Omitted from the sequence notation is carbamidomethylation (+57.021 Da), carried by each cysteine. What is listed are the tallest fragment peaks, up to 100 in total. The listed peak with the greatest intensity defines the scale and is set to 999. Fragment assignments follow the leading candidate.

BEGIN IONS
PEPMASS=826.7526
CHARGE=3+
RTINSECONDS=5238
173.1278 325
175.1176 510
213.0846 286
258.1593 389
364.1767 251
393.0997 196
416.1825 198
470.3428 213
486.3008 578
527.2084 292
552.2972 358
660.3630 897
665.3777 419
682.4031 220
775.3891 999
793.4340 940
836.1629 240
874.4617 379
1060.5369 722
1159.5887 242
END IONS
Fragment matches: y1 at 175.1176, internal PD at 213.0846, b3-H2O at 364.1767, internal PDEGQ at 527.2084, b5 at 552.2972, y6 at 660.3630, b6 at 665.3777, y7 at 775.3891, b7 at 793.4340, y8 at 874.4617, y9 at 1060.5369
Proposed sequence: HMIGLLQPDEGQVWVDGVEISR (high)
Modified residues: none
Chemical formula: C109H172N30O34S
Mass error: -0.5 ppm
Explained intensity: 70%
Bond coverage: 8 of 21
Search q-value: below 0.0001
Source protein: Toluene transporter subunit: ATP-binding component of ABC superfamily (yrbF, A0A0K2G874)
Protein positions: 46-67
Protein's organism: Nitrospira moscoviensis
Precursor neutral mass: 2477.236 Da
Order not shown by the fragments: H1-L5, P8-V13, G17-S21

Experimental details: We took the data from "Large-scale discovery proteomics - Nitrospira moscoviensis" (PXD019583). Taxon: Nitrospira moscoviensis. Enzymatic digestion was performed using trypsin. Analysis was carried out on Q Exactive.